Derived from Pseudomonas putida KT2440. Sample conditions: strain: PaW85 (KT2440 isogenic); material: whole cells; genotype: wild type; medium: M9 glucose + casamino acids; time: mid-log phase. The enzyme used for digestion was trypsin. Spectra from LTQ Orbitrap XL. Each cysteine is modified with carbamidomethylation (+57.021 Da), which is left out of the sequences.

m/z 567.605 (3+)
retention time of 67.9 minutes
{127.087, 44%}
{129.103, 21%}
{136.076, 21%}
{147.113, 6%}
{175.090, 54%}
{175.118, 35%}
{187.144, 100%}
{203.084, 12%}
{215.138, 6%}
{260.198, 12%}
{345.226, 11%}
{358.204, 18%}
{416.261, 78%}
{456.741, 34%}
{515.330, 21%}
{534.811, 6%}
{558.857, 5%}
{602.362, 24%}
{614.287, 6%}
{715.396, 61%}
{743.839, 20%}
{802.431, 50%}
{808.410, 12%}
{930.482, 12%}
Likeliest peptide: TLCVHGDNDSSVAAVR
Probability correct: 0.90
Mods: only the fixed ones; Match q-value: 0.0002; Source protein: 5-oxoprolinase subunit A 2 (pxpA2, Q88E89); Observed mass: 1699.793 Da
Marked peaks:
{127.087, 44%} unknown
{129.103, 21%} unknown
{136.076, 21%} unknown
{147.113, 6%} unknown
{175.090, 54%} unknown
{175.118, 35%} y1+
{187.144, 100%} a2+
{203.084, 12%} unknown
{215.138, 6%} b2+
{260.198, 12%} unknown
{345.226, 11%} y3+
{358.204, 18%} unknown
{416.261, 78%} y4+
{456.741, 34%} unknown
{515.330, 21%} y5+
{534.811, 6%} unknown
{558.857, 5%} unknown
{602.362, 24%} y6+
{614.287, 6%} y12++
{715.396, 61%} unknown
{743.839, 20%} y14++
{802.431, 50%} unknown
{808.410, 12%} unknown
{930.482, 12%} unknown